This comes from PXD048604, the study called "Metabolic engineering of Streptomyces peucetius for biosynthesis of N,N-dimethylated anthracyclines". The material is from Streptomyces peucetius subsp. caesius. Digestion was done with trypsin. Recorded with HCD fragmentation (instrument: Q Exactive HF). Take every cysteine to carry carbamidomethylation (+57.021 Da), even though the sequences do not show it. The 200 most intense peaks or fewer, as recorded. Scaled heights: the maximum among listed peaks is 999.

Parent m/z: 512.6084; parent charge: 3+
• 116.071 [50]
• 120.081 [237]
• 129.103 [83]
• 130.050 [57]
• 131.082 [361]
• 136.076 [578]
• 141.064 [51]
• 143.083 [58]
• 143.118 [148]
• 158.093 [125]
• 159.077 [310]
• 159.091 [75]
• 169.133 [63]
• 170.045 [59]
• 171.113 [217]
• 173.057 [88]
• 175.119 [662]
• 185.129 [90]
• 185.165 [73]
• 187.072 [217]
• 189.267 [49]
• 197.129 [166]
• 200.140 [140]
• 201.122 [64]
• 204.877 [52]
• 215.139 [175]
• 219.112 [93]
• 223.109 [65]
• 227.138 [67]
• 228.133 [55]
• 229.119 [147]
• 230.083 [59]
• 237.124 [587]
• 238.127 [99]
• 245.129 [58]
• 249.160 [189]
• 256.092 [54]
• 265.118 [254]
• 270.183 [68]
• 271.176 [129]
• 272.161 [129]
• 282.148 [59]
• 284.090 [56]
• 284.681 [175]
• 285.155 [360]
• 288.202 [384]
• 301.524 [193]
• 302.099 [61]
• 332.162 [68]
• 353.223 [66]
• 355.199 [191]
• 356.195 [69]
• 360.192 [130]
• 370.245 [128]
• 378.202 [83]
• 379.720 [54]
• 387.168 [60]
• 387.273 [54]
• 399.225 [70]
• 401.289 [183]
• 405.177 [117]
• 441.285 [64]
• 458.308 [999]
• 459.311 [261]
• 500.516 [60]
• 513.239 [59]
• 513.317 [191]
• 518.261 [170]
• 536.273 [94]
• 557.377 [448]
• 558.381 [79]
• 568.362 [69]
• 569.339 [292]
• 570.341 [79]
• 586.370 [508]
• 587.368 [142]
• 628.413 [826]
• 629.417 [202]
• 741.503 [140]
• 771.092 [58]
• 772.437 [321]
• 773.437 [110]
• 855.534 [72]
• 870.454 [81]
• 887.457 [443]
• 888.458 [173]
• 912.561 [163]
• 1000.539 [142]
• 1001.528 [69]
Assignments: y1 +R (175.119); y2 +L (288.202); y3 +I (401.289); y4 +G (458.308); y5 +Q (586.370); y7 +GE (772.437); y8 +D (887.457); y9 +L (1000.539); b2 +SA (159.077); b3 +I (272.161); b5 +TY (536.273); y1-NH3 (158.093); y2-NH3 (271.176); y4-NH3 (441.285); y5-NH3 (569.339); y7-NH3^2+ (378.202); b2-H2O (141.064); b4-H2O (355.199); b5-H2O (518.261); a2 (131.082); internal DG (173.057); internal AI (185.129); internal GE (187.072); internal IT-H2O (197.129); internal LD-CO (201.122); internal IT (215.139); internal LD (229.119); internal TY-CO (237.124); internal TY (265.118); internal DGE-H2O (284.090); internal DGE (302.099); imm. Y (136.076); internal TY-CO isotope (238.127); y4 isotope (459.311); y5-NH3 isotope (570.341); y5 isotope (587.368); y7 isotope (773.437); y8 isotope (888.458)
Best hit: SAITYLDGEQGILR
Confidence: 0.99
Next best: none in contention
Chemical formula: C67H110N18O23 | Share of listed intensity explained: 59% | Backbone bonds with an ion: 10 of 13 | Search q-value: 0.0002 | From protein: Citrate synthase (OGH68_12335, A0ABY6I8L1) | Neutral mass: 1534.803 Da | Residues the ladder does not order: S1-A2, T4-Y5, G8-E9
Probable second peptide in the scan: LGNIAGVLIR, charge 2, m/z 513.33; its peaks: b2 (171.113); b3 (285.155); y5 (557.377); y6 (628.413); y7 (741.503); y9 (912.561)